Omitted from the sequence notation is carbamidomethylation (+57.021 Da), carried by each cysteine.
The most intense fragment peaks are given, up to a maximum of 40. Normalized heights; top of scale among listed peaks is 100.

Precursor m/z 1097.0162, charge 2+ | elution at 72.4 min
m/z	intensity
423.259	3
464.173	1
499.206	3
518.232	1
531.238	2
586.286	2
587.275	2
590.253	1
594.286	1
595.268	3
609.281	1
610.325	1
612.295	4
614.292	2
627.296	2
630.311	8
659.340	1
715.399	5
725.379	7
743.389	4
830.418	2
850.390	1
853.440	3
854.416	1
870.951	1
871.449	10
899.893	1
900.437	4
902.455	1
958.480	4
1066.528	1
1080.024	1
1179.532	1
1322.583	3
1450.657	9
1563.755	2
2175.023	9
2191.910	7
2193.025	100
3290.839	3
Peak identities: 423.26 (y3) | 900.44 (y7) | 1322.58 (y11) | 1450.66 (y13) | 1563.76 (y14) | 630.31 (b6) | 743.39 (b7) | 871.45 (b9) | 958.48 (b10) | 609.28 (y10-H2O²⁺) | 499.21 (b5-H2O) | 612.30 (b6-H2O) | 725.38 (b7-H2O) | 853.44 (b9-H2O) | 854.42 (b9-NH3) | 715.40 (a7) | 2193.03 (precursor)
Best match: VNDSTILGASGDYADYQYLK [probable, 90%]
Modified residues: none
Calculated monoisotopic mass: 2192.0273 Da
Precursor mass error: -4.3 ppm
Intensity explained: 78%
Backbone bonds with an ion: 6 of 19

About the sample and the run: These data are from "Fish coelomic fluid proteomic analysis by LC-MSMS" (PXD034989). The proteins underwent trypsin digestion. Measured on timsTOF Pro.